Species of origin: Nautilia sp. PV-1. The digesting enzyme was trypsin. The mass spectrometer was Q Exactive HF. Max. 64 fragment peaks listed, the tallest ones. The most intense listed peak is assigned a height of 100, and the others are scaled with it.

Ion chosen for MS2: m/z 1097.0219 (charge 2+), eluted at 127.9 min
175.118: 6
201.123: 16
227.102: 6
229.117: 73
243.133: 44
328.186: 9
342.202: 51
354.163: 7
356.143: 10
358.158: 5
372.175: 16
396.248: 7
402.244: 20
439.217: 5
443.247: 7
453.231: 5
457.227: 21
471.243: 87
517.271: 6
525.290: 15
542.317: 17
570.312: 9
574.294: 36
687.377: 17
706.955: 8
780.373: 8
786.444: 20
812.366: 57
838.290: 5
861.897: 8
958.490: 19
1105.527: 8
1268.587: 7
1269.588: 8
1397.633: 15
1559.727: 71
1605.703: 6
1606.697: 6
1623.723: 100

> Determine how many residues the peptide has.
19 residues.

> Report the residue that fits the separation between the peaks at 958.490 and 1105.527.
The step is 147.037; methionine (M) with oxidation has residue mass 147.035 and matches it.

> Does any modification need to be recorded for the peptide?
Yes. What should be reported: oxidation on M10.

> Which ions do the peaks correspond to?
175.118	y1+
201.123	a2+
227.102	internal-PE
229.117	b2+
243.133	internal-EI
328.186	internal-DVI
342.202	b3+
354.163	internal-EIE-H2O
356.143	internal-PEE
372.175	internal-EIE
402.244	y3+
443.247	a4+
453.231	b4-H2O+
471.243	b4+
517.271	y4+
542.317	a5+
570.312	b5+
574.294	y5+
687.377	y6+
780.373	y14-CH4SO++
786.444	y7+
812.366	y14++
861.897	y15++
958.490	y9+
1105.527	y10+
1268.587	y11+
1269.588	y11+ M+1
1397.633	y12+
1559.727	y14-CH4SO+
1605.703	y14-H2O+
1606.697	y14-NH3+
1623.723	y14+

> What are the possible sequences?
#1 VEIEVPEEYM[Oxidation]GDVIGDINR, probability 0.99

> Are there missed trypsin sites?
No missed cleavages.